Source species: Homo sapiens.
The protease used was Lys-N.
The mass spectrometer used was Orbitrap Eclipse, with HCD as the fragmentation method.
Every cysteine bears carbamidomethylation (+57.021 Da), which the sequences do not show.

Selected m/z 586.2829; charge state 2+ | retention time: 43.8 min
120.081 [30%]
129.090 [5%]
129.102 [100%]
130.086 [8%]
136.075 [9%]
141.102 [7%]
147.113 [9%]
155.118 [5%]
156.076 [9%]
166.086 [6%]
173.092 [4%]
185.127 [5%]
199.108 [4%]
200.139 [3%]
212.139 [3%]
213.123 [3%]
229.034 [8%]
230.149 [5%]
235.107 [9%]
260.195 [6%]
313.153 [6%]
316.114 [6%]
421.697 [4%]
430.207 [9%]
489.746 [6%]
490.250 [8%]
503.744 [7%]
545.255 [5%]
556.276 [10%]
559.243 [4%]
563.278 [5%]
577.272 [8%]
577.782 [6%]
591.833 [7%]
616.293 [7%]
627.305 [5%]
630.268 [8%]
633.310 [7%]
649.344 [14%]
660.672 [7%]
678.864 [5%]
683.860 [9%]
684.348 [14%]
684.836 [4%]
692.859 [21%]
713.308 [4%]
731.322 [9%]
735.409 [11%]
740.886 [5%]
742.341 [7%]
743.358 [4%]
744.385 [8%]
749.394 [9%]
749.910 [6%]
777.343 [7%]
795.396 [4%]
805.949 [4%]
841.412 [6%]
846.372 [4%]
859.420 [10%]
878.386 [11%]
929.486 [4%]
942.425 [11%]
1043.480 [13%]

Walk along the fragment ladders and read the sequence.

The neutral mass of the precursor (m/z 586.2829, 2+) is 1170.551 Da.

y ions in order from the C-terminus, measured from water plus a proton (19.018):
y1 166.086: +147.068 = F
y2 313.153: +147.067 = F
y4 556.276: +243.123 = perhaps D + K, or R + S (order unknown)
y5 627.305: +71.029 = A
y6 742.341: +115.036 = D
y8 942.425: +200.084 = perhaps A + E (order unknown)
y9 1043.480: +101.055 = T
The last y ion falls 128.08 short of MH+, which corresponds to K

b ions read from the N-terminal end; the starting point is a proton (1.007):
b2 230.149: +229.142 = perhaps K + T (order unknown)
b? 545.255: +315.106 = perhaps E + W (order unknown)
b? 616.293: +71.038 = A
b? 744.385: +128.092 = K
b? 859.420: +115.035 = D
Last b ion to MH+ minus water: 294.13 = perhaps F + F

So far the sequence reads KT{200.084}DAKDFF, with masses in place of the unread parts.

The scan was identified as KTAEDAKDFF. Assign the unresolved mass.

200.084: AE, 200.080 by calculation
Total: 1170.556 Da calculated, 1170.551 Da from the precursor.

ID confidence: 0.99
Explained peaks: 120.081 [F immonium] | 166.086 [y1] | 212.139 [b2-H2O] | 213.123 [b2-NH3] | 230.149 [b2] | 313.153 [y2] | 316.114 [int AED] | 421.697 [b8-NH3++] | 430.207 [b8++] | 503.744 [b9++] | 545.255 [b5] | 556.276 [y4] | 577.272 [prec-H2O++] | 577.782 [prec-NH3++] | 616.293 [b6] | 627.305 [y5] | 742.341 [y6] | 744.385 [b7] | 841.412 [b8-H2O] | 859.420 [b8] | 942.425 [y8] | 1043.480 [y9]